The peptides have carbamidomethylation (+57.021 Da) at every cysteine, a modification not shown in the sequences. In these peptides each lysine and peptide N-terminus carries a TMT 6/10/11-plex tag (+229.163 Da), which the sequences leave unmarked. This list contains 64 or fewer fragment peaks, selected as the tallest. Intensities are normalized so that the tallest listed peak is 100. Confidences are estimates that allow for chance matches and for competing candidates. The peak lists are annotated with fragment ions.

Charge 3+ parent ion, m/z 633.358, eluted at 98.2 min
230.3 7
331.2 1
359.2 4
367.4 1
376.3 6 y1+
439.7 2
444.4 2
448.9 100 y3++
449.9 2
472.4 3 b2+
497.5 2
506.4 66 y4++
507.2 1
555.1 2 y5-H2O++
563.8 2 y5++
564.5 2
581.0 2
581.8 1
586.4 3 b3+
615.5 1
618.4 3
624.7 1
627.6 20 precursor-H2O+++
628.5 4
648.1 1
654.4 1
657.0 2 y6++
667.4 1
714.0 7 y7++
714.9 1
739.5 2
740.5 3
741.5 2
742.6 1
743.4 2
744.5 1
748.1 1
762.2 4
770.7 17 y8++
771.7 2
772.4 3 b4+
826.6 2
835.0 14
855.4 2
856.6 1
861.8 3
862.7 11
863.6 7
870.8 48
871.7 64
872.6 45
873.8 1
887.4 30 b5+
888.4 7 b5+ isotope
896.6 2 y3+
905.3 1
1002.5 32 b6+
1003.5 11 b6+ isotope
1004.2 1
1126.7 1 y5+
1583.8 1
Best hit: ELNWDDYKK - 0.99
Molecular formula: C79[13C]12H139N16[15N]3O24 | Intensity explained: 54% | Backbone bonds with an ion: 7 of 8 | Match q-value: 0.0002 | Protein: Glycerol-3-phosphate dehydrogenase, mitochondrial (GPD2, P43304) | Precursor neutral mass: 1897.052 Da | Stretches of unproven order: Y7-K8

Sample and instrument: Sample species: Homo sapiens. Protein digestion was performed with trypsin. The mass spectrometer used was Orbitrap Fusion Lumos, with CID as the fragmentation method. Low-resolution MS/MS; allow 0.5 m/z on fragment masses.